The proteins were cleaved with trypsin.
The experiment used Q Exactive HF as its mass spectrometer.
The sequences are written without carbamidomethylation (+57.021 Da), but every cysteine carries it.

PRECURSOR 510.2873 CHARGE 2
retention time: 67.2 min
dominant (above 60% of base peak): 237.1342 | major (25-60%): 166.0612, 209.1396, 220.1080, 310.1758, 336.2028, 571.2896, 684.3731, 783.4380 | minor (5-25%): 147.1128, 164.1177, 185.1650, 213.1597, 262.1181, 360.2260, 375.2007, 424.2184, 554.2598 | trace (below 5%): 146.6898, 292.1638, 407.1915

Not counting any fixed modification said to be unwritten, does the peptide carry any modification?
Modifications to report: none.

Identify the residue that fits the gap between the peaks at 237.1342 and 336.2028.
gap=99.0686; residue=valine (V); residue mass=99.0684

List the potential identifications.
{"VHVIFNYK": 0.99}

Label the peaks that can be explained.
[(147.1128, "y1"), (185.1650, "VI-CO internal"), (209.1396, "a2"), (213.1597, "VI internal"), (237.1342, "b2"), (262.1181, "FN internal"), (292.1638, "y2-H2O"), (310.1758, "y2"), (336.2028, "b3"), (360.2260, "VIF internal"), (375.2007, "IFN internal"), (407.1915, "y3-NH3"), (424.2184, "y3"), (554.2598, "y4-NH3"), (571.2896, "y4"), (684.3731, "y5"), (783.4380, "y6")]

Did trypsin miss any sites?
Zero.